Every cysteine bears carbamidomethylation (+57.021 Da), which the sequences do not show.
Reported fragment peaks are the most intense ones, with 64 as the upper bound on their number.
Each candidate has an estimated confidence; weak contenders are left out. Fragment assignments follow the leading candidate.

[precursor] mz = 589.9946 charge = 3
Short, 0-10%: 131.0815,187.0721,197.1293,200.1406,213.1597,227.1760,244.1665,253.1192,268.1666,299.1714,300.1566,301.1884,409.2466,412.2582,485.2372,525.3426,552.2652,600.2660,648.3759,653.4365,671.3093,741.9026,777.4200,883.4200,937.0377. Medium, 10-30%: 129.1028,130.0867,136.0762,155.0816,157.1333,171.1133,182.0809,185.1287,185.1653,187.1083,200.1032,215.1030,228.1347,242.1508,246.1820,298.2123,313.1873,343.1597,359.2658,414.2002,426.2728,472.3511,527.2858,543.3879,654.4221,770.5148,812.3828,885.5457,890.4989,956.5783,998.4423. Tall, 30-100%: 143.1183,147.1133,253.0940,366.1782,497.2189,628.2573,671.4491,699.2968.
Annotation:
  699.2968 b6
  366.1782 b3
  253.0940 b2
  497.2189 b4
  628.2573 b5
  147.1133 y1
  671.4491 y6
  414.2002 internal ADVQ
  543.3879 y5
  359.2658 y3
  812.3828 b7
  187.1083 internal DV-CO
  246.1820 y2
  998.4423 b9
  129.1028 y1-H2O
  885.5457 y8
  654.4221 y6-NH3
  313.1873 internal QAI
  130.0867 y1-NH3
  185.1287 internal AL
  185.1653 internal LV-CO
  228.1347 internal VQ
  298.2123 internal AIL
  770.5148 y7
  343.1597 internal DVQ
  200.1032 internal QA
  472.3511 y4
  956.5783 y9
  157.1333 internal AL-CO
  215.1030 internal DV
  426.2728 internal QAIL
  187.0721 internal AD
  883.4200 b8
  300.1566 internal LAD
  227.1760 internal IL
  299.1714 internal VQA
  600.2660 a5
  200.1406 internal VQ-CO
  412.2582 internal VQAI
  213.1597 internal LV
Peptide: DHIMMALADVQAILVK
ID confidence: 0.99
Mods: none
Molecular formula: C78H134N20O22S2
Calculated mass: 1766.9423 Da
Error: +11.1 ppm
Share of listed intensity explained: 76%
Bond coverage: 14 of 15
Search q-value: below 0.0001
Stretches of unproven order: D1-H2

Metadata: Protein digestion was performed with trypsin. The experiment used Q Exactive HF as its mass spectrometer.